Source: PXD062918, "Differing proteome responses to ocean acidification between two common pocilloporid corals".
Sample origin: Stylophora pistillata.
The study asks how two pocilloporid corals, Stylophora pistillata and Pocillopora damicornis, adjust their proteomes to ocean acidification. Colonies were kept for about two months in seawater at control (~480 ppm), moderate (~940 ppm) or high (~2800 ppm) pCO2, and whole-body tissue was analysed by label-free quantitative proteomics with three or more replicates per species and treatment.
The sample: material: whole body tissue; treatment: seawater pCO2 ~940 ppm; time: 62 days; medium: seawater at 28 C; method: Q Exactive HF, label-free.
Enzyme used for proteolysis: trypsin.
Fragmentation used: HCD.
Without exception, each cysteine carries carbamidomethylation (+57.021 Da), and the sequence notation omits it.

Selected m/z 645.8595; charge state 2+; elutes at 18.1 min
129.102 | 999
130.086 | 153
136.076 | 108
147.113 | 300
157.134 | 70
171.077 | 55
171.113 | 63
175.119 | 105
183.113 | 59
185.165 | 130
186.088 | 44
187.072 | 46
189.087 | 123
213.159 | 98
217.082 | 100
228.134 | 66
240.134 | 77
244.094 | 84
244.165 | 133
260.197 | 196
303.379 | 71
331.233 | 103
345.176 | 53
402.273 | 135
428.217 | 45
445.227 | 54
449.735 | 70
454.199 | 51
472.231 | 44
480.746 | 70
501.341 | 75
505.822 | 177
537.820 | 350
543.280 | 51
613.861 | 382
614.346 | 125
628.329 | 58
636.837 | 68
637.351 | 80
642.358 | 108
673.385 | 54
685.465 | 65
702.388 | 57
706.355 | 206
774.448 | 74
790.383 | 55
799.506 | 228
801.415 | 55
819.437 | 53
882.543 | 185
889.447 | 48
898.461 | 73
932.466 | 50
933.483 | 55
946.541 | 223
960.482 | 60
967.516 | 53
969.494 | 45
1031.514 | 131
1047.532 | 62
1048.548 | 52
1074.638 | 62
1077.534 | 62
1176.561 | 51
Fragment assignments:
m/z 147.113: y1 +K
m/z 260.197: y2 +I
m/z 331.233: y3 +A
m/z 402.273: y4 +A
m/z 501.341: y5 +V
m/z 685.465: y7 +AL
m/z 799.506: y8 +N
m/z 946.541: y9 +M(ox)
m/z 1074.638: y10 +K
m/z 537.820: y10^2
m/z 217.082: b2 +SE
m/z 345.176: b3 +K
m/z 790.383: b7
m/z 889.447: b8 +V
m/z 445.227: b8^2
m/z 960.482: b9 +A
m/z 480.746: b9^2
m/z 1031.514: b10 +A
m/z 129.102: y1-H2O
m/z 130.086: y1-NH3
m/z 882.543: y9-CH4SO
m/z 505.822: y10-CH4SO^2
m/z 428.217: b4-CH4SO
m/z 472.231: b9-NH3^2
m/z 967.516: b10-CH4SO
m/z 189.087: a2
m/z 613.861: p-CH4SO^2
m/z 637.351: p-NH3^2
Proposed sequence: SEKM(ox)NALVAAIK 0.99
Calculated mass: 1289.7013 Da | Share of listed intensity explained: 63% | Cleavages seen: 9 of 11 | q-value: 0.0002 | Precursor neutral mass: 1289.704 Da | Order not shown by the fragments: S1-E2, A6-L7